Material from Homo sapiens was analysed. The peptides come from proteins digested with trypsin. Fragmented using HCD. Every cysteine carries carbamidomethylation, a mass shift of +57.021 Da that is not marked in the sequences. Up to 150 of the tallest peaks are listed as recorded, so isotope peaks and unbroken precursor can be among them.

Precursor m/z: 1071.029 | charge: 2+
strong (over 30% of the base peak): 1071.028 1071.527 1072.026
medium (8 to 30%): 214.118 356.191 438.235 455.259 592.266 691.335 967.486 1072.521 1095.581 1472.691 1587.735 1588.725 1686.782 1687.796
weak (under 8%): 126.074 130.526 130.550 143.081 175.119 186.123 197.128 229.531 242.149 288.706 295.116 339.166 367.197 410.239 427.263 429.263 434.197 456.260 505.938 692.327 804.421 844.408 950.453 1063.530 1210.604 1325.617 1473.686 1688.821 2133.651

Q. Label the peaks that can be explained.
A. y1 +R at 175.119, y4 +SGD at 434.197, y6 +SA at 592.266, y7 +V at 691.335, y8 +I at 804.421, y9 +Y at 967.486, y10 +K at 1095.581, y11 +D at 1210.604, y12 +D at 1325.617, y13 +F at 1472.691, y14 +D at 1587.735, y15 +V at 1686.782, y17²⁺ +NV at 950.453, b2 +AA at 143.081, b3 +V at 242.149, b4 +N at 356.191, b5 +V at 455.259, b4-NH3 at 339.166, b5-NH3 at 438.235, a5 at 427.263, prec²⁺ at 1071.028, internal-VN-CO at 186.123, internal-VN at 214.118, b5+i at 456.260, prec²⁺+i at 1071.527, prec²⁺+2i at 1072.026, prec²⁺+3i at 1072.521, y13+i at 1473.686, y15+i at 1687.796

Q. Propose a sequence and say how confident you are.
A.
  AAVNVVDFDDKYIVSASGDR: 0.99

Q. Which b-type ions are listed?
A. b2, b3, b4 and b5.

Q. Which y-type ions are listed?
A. y1, y4, y6, y7, y8, y9, y10, y11, y12, y13, y14, y15 and y17.

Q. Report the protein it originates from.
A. F-box/WD repeat-containing protein 1A (BTRC, Q9Y297), residues 427 to 446; it is shared, with other genes numbering 1.

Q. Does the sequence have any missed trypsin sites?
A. 1 skipped, after K11.